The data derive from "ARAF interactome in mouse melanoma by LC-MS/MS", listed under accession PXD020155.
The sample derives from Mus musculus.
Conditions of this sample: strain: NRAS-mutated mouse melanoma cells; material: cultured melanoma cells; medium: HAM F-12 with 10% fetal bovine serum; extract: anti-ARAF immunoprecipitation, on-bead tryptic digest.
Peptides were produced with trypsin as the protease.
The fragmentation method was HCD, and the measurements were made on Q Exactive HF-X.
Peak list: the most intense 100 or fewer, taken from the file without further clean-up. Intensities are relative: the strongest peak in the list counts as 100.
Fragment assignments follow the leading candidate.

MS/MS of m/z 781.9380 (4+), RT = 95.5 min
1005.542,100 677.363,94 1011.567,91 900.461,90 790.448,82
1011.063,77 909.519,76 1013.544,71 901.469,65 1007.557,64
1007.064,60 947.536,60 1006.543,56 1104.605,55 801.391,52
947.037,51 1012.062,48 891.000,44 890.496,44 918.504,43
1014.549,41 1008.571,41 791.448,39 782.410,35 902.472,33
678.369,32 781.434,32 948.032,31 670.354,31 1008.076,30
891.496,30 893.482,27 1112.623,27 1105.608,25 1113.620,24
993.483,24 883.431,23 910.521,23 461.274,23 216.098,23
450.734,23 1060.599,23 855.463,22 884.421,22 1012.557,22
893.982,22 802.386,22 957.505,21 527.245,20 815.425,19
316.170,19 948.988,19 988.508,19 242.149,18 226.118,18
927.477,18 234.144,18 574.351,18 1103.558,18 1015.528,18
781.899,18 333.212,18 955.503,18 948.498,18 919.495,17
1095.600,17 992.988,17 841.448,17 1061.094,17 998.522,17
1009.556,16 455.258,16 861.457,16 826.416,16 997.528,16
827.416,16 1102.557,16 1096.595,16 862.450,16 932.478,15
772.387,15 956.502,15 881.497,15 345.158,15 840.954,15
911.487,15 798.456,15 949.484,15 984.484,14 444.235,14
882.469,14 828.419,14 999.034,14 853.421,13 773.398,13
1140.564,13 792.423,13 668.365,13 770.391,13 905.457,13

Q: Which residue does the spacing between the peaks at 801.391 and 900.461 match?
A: Taking the difference yields 99.070, in agreement with valine (V), residue mass 99.068.

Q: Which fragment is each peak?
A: {"216.098": "internal SQ", "226.118": "b2-H2O", "234.144": "y2", "242.149": "internal IQ", "333.212": "y3", "345.158": "internal QIC", "450.734": "b8^2", "461.274": "y4", "574.351": "y5", "670.354": "b6", "677.363": "y6", "678.369": "y6 iso1", "773.398": "a7", "790.448": "y7", "791.448": "y7 iso1", "801.391": "b7", "881.497": "b16-H2O^2", "883.431": "b8-NH3", "890.496": "b16^2", "891.000": "b16^2 iso1", "891.496": "b16^2 iso2", "900.461": "b8", "901.469": "b8 iso1", "902.472": "b8 iso2", "918.504": "y8", "947.037": "b17^2", "947.536": "b17^2 iso1", "948.032": "b17^2 iso2", "988.508": "y9-NH3", "1005.542": "y9", "1006.543": "y9 iso1", "1007.064": "y18^2", "1007.557": "y18^2 iso1", "1011.063": "b18^2", "1011.567": "b18^2 iso1", "1012.062": "b18^2 iso2", "1012.557": "b18^2 iso3", "1013.544": "b9", "1014.549": "b9 iso1", "1060.599": "b19^2", "1061.094": "b19^2 iso1", "1095.600": "b10-NH3", "1096.595": "b10-NH3 iso1", "1104.605": "y10", "1105.608": "y10 iso1", "1112.623": "b10", "1113.620": "b10 iso1"}

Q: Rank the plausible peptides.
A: KDNIQAMVIVPTRELALQVSQICIQVSK (0.99)

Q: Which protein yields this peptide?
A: Probable ATP-dependent RNA helicase DDX6 (Ddx6, P54823), residues 162 to 189.